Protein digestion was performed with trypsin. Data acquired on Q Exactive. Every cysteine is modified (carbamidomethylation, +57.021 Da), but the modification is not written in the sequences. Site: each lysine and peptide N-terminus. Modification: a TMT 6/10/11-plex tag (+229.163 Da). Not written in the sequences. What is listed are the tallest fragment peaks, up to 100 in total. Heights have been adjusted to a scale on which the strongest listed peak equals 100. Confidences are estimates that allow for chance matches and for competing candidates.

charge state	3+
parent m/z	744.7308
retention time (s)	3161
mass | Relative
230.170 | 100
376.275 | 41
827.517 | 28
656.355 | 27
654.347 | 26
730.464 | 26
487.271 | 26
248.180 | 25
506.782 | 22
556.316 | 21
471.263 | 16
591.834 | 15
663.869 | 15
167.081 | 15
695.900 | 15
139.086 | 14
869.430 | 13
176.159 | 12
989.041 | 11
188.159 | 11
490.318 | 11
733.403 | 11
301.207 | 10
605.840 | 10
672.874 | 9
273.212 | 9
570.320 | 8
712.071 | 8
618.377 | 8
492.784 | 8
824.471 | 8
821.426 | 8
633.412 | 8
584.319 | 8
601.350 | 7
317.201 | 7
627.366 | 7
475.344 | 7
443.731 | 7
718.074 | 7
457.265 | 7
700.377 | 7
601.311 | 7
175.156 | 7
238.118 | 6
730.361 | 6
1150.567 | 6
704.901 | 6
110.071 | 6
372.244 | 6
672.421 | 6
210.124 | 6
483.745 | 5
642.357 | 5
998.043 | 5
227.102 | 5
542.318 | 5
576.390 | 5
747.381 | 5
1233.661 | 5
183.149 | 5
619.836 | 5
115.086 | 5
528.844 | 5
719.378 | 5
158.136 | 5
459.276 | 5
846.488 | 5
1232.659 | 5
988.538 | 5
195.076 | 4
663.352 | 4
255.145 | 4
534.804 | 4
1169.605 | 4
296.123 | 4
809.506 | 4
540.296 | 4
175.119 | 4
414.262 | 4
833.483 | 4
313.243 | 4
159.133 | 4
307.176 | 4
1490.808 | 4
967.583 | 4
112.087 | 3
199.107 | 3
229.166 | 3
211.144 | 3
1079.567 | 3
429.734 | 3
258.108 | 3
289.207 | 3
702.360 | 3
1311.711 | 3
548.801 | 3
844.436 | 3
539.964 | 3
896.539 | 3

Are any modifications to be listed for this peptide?
Yes, phosphorylation on S12.

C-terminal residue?
Lysine (K)

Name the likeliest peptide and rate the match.
AADGGERPLAAS[Phospho]PPGTVK (0.99)

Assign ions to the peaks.
R-17 immonium	112.087
whole tag	230.170
a_1	273.212
b_1	301.207
b_2	372.244
y_1	376.275
y_6^2+	414.262
b_7^2+	443.731
a_3	459.276
y_2	475.344
b_8-17^2+	483.745
b_3	487.271
b_9^2+	548.801
y_3	576.390
b_10^2+	584.319
b_5	601.311
b_11^2+	619.836
y_4	633.412
b_12-98^2+	654.347
a_6	702.360
parent-98^3+	712.071
b_6	730.361
y_5	730.464
y_6-18	809.506
y_15-98^2+	824.471
y_6	827.517
b_7-17	869.430
y_7-98	896.539
y_8-98	967.583
b_9-17	1079.567